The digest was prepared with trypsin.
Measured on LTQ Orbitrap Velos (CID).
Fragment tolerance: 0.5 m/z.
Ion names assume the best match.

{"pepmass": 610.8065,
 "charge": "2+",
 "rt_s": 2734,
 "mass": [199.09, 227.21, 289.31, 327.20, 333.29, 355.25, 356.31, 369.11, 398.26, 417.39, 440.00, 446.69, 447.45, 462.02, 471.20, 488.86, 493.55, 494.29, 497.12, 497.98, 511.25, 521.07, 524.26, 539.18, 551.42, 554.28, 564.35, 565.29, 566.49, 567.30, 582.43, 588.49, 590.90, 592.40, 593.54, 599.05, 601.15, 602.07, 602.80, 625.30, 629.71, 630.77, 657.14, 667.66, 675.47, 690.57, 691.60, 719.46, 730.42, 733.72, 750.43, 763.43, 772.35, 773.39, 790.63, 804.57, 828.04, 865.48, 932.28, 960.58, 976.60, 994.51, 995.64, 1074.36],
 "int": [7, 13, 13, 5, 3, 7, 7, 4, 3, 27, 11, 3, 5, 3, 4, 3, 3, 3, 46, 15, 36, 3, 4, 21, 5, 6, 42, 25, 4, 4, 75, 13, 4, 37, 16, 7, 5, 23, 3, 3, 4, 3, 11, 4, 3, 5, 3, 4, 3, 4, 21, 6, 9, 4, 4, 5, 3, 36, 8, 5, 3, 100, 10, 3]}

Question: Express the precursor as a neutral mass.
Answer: The expression (m/z − 1.00728) × 2 evaluates to 1219.598 Da.

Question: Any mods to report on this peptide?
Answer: Negative.

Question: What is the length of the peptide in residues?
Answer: 9 residues.

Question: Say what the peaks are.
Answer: b2+ at 227.21 | y2+ at 289.31 | b3+ at 356.31 | y3+ at 417.39 | b4+ at 471.20 | y8++ at 554.28 | y4+ at 564.35 | prec-H2O++ at 602.07 | y5+ at 750.43 | b6+ at 804.57 | y6+ at 865.48 | y7+ at 994.51 | y7+ M+1 at 995.64

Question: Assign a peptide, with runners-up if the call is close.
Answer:
* IIEDWFQNR, probability 99%

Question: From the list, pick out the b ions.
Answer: b2, b3, b4 and b6.

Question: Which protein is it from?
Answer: Unsaturated rhamnogalacturonyl hydrolase YesR like protein (HYQ45_004348, A0A8I2ZUW1), residues 78 to 86; the same sequence is also encoded elsewhere (other genes: 4).